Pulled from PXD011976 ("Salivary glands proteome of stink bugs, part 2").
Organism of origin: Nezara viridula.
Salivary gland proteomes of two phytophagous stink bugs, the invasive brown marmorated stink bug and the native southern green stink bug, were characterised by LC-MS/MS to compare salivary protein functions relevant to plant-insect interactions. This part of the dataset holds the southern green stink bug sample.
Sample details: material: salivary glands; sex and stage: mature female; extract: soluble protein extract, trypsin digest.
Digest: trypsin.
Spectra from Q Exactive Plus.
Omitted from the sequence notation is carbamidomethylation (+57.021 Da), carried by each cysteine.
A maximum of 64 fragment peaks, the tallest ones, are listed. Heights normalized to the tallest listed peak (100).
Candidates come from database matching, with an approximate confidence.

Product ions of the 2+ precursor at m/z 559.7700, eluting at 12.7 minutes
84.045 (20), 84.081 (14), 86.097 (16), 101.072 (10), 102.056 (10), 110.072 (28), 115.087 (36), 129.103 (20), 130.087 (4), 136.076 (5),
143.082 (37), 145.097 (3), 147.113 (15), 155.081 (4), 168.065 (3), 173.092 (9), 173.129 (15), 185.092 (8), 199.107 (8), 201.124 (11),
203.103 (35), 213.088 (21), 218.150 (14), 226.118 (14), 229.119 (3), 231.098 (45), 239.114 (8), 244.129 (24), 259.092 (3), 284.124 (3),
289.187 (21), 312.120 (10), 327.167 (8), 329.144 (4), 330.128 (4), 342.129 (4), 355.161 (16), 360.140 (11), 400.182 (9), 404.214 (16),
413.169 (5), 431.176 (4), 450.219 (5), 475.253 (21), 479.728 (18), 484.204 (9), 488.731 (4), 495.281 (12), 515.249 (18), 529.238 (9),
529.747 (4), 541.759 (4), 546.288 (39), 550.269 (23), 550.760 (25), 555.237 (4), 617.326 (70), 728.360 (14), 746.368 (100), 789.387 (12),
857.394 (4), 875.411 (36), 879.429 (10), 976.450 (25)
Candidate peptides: {"AATEEAAADAAK": "almost certain"}
Precursor error: +0.3 ppm | Share of listed intensity explained: 79% | Cleavages seen: 10 of 11 | Measured neutral mass: 1117.525 Da | Residues the ladder does not order: none
Labelled peaks: 746.368 y_8+; 617.326 y_7+; 231.098 TE internal; 546.288 y_6+; 143.082 b_2+; 875.411 y_9+; 115.087 a_2+; 203.103 TE-CO internal; 550.760 prec-H2O++; 976.450 y_10+; 244.129 b_3+; 475.253 y_5+; 213.088 TE-H2O internal; 289.187 y_3+; 129.103 y_1-H2O+; 84.045 Imm-E-H2O; 479.728 y_10-H2O++; 515.249 y_11-H2O++; 404.214 y_4+; 355.161 b_4-H2O+; 147.113 y_1+; 728.360 y_8-H2O+; 218.150 y_2+; 226.118 b_3-H2O+; 84.081 Imm-K-NH3; 360.140 TEE internal; 201.124 y_2-NH3+; 312.120 EEA-H2O internal; 102.056 Imm-E; 484.204 b_5-H2O+; 173.092 AT internal; 488.731 y_10++; 130.087 y_1-NH3+; 857.394 y_9-H2O+; 431.176 ATEE internal; 155.081 AT-H2O internal; 330.128 EEA internal; 329.144 AAAD internal; 555.237 b_6-H2O+; 342.129 TEE-H2O internal; 145.097 AT-CO internal; 259.092 EE internal